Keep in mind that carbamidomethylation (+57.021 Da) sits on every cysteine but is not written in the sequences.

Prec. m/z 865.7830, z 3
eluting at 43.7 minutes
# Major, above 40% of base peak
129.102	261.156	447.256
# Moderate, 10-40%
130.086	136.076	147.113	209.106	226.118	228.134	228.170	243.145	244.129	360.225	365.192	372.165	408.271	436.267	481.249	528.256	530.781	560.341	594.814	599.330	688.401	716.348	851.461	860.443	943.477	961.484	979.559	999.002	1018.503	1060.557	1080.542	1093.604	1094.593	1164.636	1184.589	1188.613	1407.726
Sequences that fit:
1. VKAHYGGFTVQNEANKYQISVNK 0.99
Modified residues: none | Formula: C116H179N33O35 | Intensity explained: 90% | Bond coverage: 17 of 22 | Protein match: Fibrinogen beta chain (FGB, P02675) | Residues: 352-374 | Species: Homo sapiens | Order not fixed by the main ion series: V1-K2, A3-H4, G6-F8, N12-E13
Peak annotations: [(129.102, "y(1)-H2O"), (130.086, "y(1)-NH3"), (136.076, "Y immonium"), (147.113, "y(1)"), (228.134, "int VQ"), (228.170, "b(2)"), (243.145, "y(2)-H2O"), (244.129, "y(2)-NH3"), (261.156, "y(2)"), (360.225, "y(3)"), (372.165, "int AHY"), (408.271, "a(4)"), (436.267, "b(4)"), (447.256, "y(4)"), (481.249, "b(9)++"), (530.781, "b(10)++"), (560.341, "y(5)"), (594.814, "b(11)++"), (599.330, "b(5)"), (688.401, "y(6)"), (716.348, "b(13)++"), (851.461, "y(7)"), (860.443, "b(8)"), (943.477, "b(9)-H2O"), (961.484, "b(9)"), (979.559, "y(8)"), (999.002, "y(18)++"), (1018.503, "b(18)++"), (1060.557, "b(10)"), (1080.542, "y(19)++"), (1093.604, "y(9)"), (1164.636, "y(10)"), (1184.589, "y(21)++"), (1188.613, "b(11)"), (1407.726, "y(12)")]

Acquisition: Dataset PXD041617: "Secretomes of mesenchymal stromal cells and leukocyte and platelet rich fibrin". Sample: Homo sapiens. Experimental condition: material: L-PRF conditioned medium; extract: conditioned medium, 3 kDa ultrafiltration. The digesting enzyme was trypsin. Measured on LTQ Orbitrap Elite (HCD).